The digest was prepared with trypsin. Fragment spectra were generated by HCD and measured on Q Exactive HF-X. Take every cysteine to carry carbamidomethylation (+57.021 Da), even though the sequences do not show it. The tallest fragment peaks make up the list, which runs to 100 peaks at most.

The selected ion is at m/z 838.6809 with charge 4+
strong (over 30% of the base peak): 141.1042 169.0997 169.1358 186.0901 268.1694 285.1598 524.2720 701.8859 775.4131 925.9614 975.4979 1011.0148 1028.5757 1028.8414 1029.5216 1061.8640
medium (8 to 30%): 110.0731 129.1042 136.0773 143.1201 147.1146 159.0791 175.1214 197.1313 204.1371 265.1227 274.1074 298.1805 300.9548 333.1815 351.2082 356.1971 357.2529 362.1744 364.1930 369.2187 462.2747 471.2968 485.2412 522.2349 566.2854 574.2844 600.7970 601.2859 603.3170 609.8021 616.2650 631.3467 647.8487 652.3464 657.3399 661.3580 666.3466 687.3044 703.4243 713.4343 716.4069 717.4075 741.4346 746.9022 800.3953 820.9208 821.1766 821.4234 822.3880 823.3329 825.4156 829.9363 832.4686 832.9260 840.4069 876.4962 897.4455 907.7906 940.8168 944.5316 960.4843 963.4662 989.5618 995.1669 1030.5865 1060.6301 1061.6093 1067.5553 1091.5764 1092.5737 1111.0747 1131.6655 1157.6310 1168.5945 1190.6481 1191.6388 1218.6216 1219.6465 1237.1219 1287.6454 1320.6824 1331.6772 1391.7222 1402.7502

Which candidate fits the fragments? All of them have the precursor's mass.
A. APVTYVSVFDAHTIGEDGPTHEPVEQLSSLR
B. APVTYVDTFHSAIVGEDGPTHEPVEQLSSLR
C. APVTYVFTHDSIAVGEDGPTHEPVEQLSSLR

APVTYVFTHDSIAVGEDGPTHEPVEQLSSLR, candidate C. b and y ion matches: 21 for A, 25 for B and 31 for C.

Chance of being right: 99%
Fragment assignments: imm H (110.07); imm Y (136.08); a2 (141.10); b2 (169.10); int(PV-CO) (169.14); y1 (175.12); int(PV) (197.13); int(TY) (265.12); b3 (268.17); int(PVT) (298.18); b4-H2O (351.21); int(VTY) (364.19); b4 (369.22); y4 (462.27); b10++ (566.29); b11-H2O++ (600.80); b11++ (609.80); b6 (631.35); y11++ (647.85); b12-H2O++ (657.34); b12++ (666.35); y6 (703.42); y13++ (746.90); y14++ (775.41); y30++++ (820.92); y30++++ isotope (821.18); y30++++ 2nd isotope (821.42); y7 (832.47); y15++ (832.93); y16++ (897.45); y25+++ (907.79); y17++ (925.96); y26+++ (940.82); y18++ (975.50); y27+++ (995.17); y19++ (1011.01); y9 (1028.58); y28+++ (1028.84); b20++ (1029.52); y29+++ (1061.86); y20++ (1067.56); y21++ (1111.07); y10 (1157.63); y22++ (1168.59); y23++ (1237.12); y24++ (1287.65); b12 (1331.68)
Likely also present: ANVAEVM[Oxidation]NIIGNVEGK, 2+, precursor 837.44. Ions: y1 (147.11); b2 (186.09); y2 (204.14); b3 (285.16); y3 (333.18); b4 (356.20); b5 (485.24); y6 (603.32); y7 (716.41)